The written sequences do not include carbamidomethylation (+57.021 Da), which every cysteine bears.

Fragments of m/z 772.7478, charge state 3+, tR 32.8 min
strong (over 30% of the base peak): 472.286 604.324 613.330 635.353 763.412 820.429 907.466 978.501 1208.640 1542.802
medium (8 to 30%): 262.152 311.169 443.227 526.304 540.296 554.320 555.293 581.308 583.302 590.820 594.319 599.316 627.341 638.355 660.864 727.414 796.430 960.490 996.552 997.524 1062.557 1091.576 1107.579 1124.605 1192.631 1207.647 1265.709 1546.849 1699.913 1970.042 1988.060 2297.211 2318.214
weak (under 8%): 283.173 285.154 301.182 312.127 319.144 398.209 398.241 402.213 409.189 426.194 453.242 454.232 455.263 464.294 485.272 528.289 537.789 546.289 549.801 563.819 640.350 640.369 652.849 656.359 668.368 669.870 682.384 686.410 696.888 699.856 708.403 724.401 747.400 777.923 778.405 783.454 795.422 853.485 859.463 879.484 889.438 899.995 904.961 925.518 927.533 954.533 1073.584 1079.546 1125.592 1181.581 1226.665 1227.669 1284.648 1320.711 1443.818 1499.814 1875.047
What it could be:
1. GASINGVKPTAQTIASGQYPLSR: 99%
Modified residues: none
Theoretical neutral mass: 2315.2234 Da
Precursor mass error: -0.8 ppm
Bond coverage: 15 of 22
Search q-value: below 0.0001
Protein match: Phosphate-binding protein (CCNA_01583, A0A0H3C9T4)
Peak assignments: 978.50 y9; 907.47 y8; 820.43 y7; 635.35 y5; 472.29 y4; 1208.64 b13-NH3; 763.41 y6; 613.33 b13^2+; 604.32 b13-H2O^2+; 960.49 y9-H2O; 996.55 b11; 1988.06 y19; 599.32 b7; 1091.58 y10; 1970.04 y19-H2O; 1192.63 y11; 1062.56 b22-H2O^2+; 443.23 b5; 311.17 b4-H2O; 660.86 b14-H2O^2+; 727.41 b8; 1107.58 b12-NH3; 1207.65 b13-H2O; 1699.91 y16-H2O; 262.15 y2; 581.31 b7-H2O; 1124.61 b12; 795.42 y15^2+; 1320.71 y12; 537.79 y10-NH3^2+; 900.00 y17-H2O^2+; 402.21 y7-NH3^2+; 889.44 y8-H2O; 1073.58 y10-H2O; 696.89 b15-NH3^2+; 398.24 int. KPTA; 546.29 y10^2+; 426.19 b5-NH3; 455.26 y4-NH3; 669.87 b14^2+; 285.15 int. ING; 859.46 y16^2+; 925.52 b10; 454.23 y8^2+

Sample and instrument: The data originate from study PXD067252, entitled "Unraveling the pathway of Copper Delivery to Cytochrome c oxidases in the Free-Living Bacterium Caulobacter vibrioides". Derived from Caulobacter vibrioides NA1000. Experimental condition: strain: NA1000; material: whole cells. The protease here was trypsin. The peptides were measured on timsTOF Pro.